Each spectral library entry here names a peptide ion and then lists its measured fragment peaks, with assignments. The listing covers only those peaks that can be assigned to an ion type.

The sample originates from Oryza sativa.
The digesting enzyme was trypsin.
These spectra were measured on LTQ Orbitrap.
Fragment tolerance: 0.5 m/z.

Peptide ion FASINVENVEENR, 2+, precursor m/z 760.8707
288.00	5	b3-H2O
289.16	15	y2
391.14	5	a4
418.17	16	y3
515.95	15	b5-NH3
517.09	3	b5-NH3 isotope
547.27	36	y4
548.32	5	y4 isotope
632.27	14	b6
646.18	18	y5
651.96	16	y11²⁺
743.41	75	b7-H2O
871.23	7	y7-H2O
872.26	8	y7-NH3
875.35	3	b8
889.33	100	y7
890.29	35	y7 isotope
956.29	5	b9-H2O
957.32	10	b9-NH3
974.38	11	b9
988.41	26	y8
989.28	12	y8 isotope
1084.49	4	y9-H2O
1102.37	65	y9
1302.58	6	y11
1303.48	4	y11 isotope
1346.42	4	b12
Probability correct: 99%

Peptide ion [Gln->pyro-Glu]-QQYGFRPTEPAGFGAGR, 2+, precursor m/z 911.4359
403.14	7	b3
404.16	2	b3 isotope
460.17	9	b4
507.32	9	y5
530.44	2	y11²⁺
607.15	4	b5
732.48	100	y8
733.49	25	y8 isotope
763.39	31	b6
764.52	9	b6 isotope
792.06	7	y15²⁺
861.51	4	y9
902.69	18	parent-H2O²⁺
961.46	6	b8
962.44	8	y10
1041.46	8	y11-H2O
1059.54	88	y11
1060.68	34	y11 isotope
1062.60	16	a9
1072.43	3	b9-H2O
1090.51	81	b9
1091.53	32	b9 isotope
1230.61	5	a11
1258.52	10	b11
1259.70	4	b11 isotope
1315.62	9	b12
1316.69	3	b12 isotope
1434.69	2	a13
1462.61	8	b13
1463.58	5	b13 isotope
1519.76	4	b14
1520.71	2	b14 isotope
1590.64	4	b15
1591.63	4	b15 isotope
1647.78	7	b16
1648.82	3	b16 isotope
Probability correct: 99%

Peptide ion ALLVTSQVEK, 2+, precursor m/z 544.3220
185.04	12	b2
276.17	5	y2
298.04	17	b3
357.23	14	y3-H2O
369.30	11	a4
375.17	12	y3
376.24	3	y3 isotope
397.24	26	b4
443.36	9	y8-H2O²⁺
452.17	23	y8²⁺
498.27	16	b5
503.33	4	y4
508.88	4	y9²⁺
567.26	2	b6-H2O
590.33	33	y5
691.42	100	y6
790.47	69	y7
794.52	2	b8-H2O
812.51	8	b8
903.42	60	y8
941.24	25	b9
Probability correct: 99%

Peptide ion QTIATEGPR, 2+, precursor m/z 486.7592
329.30	7	y3
458.24	8	y4
477.77	100	parent-H2O²⁺
559.28	8	y5
630.44	6	y6
743.43	4	y7
Probability correct: 99%